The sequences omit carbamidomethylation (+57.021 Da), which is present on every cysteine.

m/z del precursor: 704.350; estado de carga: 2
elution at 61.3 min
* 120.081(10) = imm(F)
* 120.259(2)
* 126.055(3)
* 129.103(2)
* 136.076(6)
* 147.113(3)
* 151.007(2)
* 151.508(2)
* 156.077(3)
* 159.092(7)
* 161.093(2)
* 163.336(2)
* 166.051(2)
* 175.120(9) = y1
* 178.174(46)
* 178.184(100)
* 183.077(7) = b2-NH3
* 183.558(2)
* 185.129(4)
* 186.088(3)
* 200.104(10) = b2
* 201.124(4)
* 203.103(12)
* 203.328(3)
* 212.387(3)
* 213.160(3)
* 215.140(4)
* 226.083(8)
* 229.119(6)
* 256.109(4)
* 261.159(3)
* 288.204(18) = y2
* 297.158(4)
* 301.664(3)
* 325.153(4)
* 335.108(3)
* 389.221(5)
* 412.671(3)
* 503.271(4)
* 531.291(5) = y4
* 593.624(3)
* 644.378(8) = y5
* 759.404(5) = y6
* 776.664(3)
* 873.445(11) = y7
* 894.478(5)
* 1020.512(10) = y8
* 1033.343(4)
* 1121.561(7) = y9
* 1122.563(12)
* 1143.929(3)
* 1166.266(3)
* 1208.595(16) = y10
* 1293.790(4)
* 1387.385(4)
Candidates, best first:
* AQSTFNDLQDLR (prob. 0.99)
Mods: none
Chemical formula: C59H94N18O22
Share of listed intensity explained: 27%
Cleavages seen: 9 of 11
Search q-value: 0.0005
Observed mass: 1406.685 Da
Cleavage: one end was not made by the enzyme
Stretches of unproven order: A1-Q2, Q9-D10

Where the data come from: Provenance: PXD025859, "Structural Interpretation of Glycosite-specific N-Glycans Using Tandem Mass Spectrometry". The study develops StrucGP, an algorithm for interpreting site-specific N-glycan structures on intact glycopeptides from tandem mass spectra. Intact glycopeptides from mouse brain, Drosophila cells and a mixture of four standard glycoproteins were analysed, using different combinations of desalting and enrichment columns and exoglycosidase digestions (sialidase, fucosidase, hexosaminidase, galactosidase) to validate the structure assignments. Recorded for this sample: organism: Mus musculus; material: brain; treatment: fucosidase. Digest: trypsin. Peptides were fragmented with HCD and the spectra were recorded on Orbitrap Fusion Lumos.